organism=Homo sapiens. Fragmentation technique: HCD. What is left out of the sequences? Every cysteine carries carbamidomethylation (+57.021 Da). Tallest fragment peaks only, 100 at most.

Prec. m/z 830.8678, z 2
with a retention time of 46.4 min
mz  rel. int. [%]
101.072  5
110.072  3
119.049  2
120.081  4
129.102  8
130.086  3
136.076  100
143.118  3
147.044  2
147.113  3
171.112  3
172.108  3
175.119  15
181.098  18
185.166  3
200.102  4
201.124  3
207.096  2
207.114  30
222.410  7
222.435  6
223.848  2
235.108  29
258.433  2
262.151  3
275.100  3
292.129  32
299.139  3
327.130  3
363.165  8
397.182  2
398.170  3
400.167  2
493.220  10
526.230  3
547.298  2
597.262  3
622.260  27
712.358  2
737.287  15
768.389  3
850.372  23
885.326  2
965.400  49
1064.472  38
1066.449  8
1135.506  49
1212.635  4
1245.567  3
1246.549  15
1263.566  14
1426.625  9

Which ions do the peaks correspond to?
y1+ (175.12), y2+ (262.15), y4+ (493.22), y5+ (622.26), y6+ (737.29), y7+ (850.37), y8+ (965.40), y9+ (1064.47), y10+ (1135.51), y11+ (1263.57), y12+ (1426.63), b2+ (235.11), b3+ (398.17), b4+ (526.23), b5+ (597.26), y11-NH3+ (1246.55), a2+ (207.11), internal AV-CO (143.12), internal AV (171.11), internal QA-CO (172.11), internal QA (200.10), internal YQ (292.13), internal YQA (363.17), Imm-Q (101.07), Imm-Y (136.08)

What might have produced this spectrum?
AYYQAVDLDECASR, very strong

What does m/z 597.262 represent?
m/z 597.262 is b5+: the first 5 residues (AYYQA), charge 1+.